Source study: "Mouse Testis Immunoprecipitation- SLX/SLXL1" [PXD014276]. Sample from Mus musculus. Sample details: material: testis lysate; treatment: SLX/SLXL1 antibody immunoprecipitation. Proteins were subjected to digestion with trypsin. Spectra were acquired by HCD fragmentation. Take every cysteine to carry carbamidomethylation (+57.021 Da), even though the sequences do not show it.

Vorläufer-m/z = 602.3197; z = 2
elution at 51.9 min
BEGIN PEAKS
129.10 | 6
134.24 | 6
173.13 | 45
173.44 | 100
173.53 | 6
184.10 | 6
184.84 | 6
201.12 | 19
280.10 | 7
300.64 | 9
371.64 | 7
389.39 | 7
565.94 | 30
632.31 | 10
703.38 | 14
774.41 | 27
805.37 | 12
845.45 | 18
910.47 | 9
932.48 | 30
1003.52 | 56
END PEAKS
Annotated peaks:
a2 173.13
b2 201.12
y6 703.38
y7 774.41
y8 845.45
y9 932.48
y10 1003.52
Top candidate: TVASAATANEIR - high, 90%
Modifications: none | Precursor error: -0.6 ppm | Bonds covered: 5 of 11 | Organism: Mus musculus | Residues the ladder does not order: T1-V2, T7-R12